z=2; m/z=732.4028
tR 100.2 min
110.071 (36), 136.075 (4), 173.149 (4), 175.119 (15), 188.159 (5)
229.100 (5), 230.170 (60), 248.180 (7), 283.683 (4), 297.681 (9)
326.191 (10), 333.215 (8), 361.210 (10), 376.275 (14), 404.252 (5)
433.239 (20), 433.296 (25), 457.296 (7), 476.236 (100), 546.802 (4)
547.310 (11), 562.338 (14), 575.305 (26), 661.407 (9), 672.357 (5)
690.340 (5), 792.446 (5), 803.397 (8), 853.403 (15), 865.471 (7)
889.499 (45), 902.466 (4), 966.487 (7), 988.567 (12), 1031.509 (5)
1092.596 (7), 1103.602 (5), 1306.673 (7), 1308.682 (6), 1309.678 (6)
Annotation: internal-PM = 229.100, tag ion = 230.170, a1+ = 333.215, b1+ = 361.210, y1+ = 376.275, y2+ = 433.296, b2+ = 476.236, a3+ = 547.310, y3+ = 562.338, b3+ = 575.305, y4+ = 661.407, b4+ = 672.357, y5+ = 792.446, b5+ = 803.397, y6+ = 889.499, b6+ = 902.466, y7+ = 988.567, b7+ = 1031.509, y8+ = 1103.602
Possible sequences:
* [+229.1629]-MDVPMVEGK[+229.1629] - 99%
Calculated mass: 1462.7930 Da | Error: -1.3 ppm | Bonds covered: 8 of 8 | Precursor neutral mass: 1462.791 Da

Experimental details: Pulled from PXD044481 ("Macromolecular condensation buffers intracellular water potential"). Source species: Mus musculus. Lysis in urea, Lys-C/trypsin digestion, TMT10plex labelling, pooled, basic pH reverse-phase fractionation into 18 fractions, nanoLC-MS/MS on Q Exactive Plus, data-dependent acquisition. Sample details: material: primary lung fibroblasts; tmt channels: control, hypoosmotic, hyperosmotic, low temperature, high temperature (duplicates) mixed in one run. The proteins had been digested by trypsin. Dissociation method: HCD.